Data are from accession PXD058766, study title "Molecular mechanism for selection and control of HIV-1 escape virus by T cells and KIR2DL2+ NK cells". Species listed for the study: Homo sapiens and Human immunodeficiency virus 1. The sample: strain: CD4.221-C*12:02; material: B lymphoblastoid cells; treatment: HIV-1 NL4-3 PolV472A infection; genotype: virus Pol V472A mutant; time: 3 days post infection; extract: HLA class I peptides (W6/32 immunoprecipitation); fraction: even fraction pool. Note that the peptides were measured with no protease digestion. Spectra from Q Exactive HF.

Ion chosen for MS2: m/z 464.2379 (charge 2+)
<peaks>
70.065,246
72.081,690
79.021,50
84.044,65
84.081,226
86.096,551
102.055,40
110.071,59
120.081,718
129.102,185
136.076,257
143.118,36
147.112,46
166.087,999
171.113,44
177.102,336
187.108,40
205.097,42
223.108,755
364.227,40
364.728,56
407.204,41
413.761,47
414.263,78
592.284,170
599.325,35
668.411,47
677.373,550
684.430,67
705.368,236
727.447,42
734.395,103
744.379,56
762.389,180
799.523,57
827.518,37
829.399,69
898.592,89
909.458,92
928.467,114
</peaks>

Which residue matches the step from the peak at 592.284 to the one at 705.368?
Observed difference: 113.084. Matching residue: leucine or isoleucine (L/I). Residue mass: 113.084.

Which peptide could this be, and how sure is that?
YSRGAGLGF, high, 99%

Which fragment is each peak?
- 86.096: imm L/I
- 120.081: imm F
- 136.076: imm Y
- 143.118: GL-28 internal
- 166.087: y_1
- 171.113: GL internal
- 205.097: y_2-18
- 223.108: y_2
- 407.204: b_3
- 592.284: b_6
- 677.373: y_7
- 705.368: b_7
- 734.395: a_8
- 744.379: b_8-18
- 762.389: b_8

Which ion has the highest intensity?
For m/z 166.087, the assignment is y_1: the last residue (F), charge 1+.

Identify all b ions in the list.
b3, b6, b7 and b8.